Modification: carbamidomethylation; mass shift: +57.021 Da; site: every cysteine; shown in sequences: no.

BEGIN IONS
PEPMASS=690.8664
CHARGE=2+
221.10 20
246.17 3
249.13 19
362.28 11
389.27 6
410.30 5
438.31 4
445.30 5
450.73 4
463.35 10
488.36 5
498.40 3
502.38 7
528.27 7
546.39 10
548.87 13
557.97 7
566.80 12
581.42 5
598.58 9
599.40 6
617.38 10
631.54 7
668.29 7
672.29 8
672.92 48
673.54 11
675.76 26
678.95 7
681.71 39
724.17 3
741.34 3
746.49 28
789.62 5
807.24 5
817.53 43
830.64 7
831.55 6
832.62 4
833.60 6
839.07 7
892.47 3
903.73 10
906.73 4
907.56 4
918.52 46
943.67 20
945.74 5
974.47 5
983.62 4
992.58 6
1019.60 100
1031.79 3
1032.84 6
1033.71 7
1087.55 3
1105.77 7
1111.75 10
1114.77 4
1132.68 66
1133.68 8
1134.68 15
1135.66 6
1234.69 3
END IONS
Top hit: TFITTADEIIEK
How sure: 99%
Runners-up: none
PTMs: none
Molecular formula: C62H101N13O22
Theoretical neutral mass: 1379.7184 Da
Explained intensity: 59%
Backbone bonds with an ion: 9 of 11
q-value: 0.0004
From protein: Uncharacterized protein (NWMN_2527, A0A0H3KAN0)
Fragment assignments: 389.27 = y3 | 502.38 = y4 | 746.49 = y6 | 817.53 = y7 | 918.52 = y8 | 1019.60 = y9 | 1132.68 = y10 | 566.80 = y10 2+ | 249.13 = b2 | 362.28 = b3 | 463.35 = b4 | 992.58 = b9 | 1105.77 = b10 | 1234.69 = b11 | 1114.77 = y10-H2O | 445.30 = b4-H2O | 546.39 = b5-H2O | 617.38 = b6-H2O | 974.47 = b9-H2O | 1087.55 = b10-H2O | 221.10 = a2 | 681.71 = precursor-H2O 2+ | 1133.68 = y10 iso1

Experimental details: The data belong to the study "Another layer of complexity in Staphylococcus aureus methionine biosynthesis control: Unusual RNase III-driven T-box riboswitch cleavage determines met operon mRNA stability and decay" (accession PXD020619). Organism: Staphylococcus aureus subsp. aureus str. Newman. Proteins were digested with trypsin. Fragments were measured at unit resolution, so match them within 0.5 m/z.